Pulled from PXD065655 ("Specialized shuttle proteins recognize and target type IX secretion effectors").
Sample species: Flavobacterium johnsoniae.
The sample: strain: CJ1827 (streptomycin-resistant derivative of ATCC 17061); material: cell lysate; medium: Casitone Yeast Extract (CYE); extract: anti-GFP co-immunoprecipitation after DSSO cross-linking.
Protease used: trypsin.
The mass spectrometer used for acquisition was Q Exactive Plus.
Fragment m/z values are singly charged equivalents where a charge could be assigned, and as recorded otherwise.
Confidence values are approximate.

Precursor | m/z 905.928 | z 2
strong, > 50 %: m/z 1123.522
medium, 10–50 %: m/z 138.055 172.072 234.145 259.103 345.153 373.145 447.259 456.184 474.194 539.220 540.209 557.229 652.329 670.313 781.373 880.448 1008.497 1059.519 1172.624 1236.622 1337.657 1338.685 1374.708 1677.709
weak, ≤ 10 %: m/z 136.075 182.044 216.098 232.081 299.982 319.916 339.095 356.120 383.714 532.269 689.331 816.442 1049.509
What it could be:
* [+57.0215]-SNNTTIDQVESM[+15.9949]ALSK, more likely than not, 70%
* another sequence or form, less likely, 30%
Fragment matches:
internal NT 216.098
y2 234.145
b2 259.103
a3 345.153
b3-NH3 356.120
b3 373.145
b4-H2O 456.184
b4 474.194
b5-H2O 557.229
y6 652.329
b6-H2O 670.313
y7 781.373
y8-CH4SO 816.442
y8 880.448
y9 1008.497
y10 1123.522
y11 1236.622
y12 1337.657
y13-CH4SO 1374.708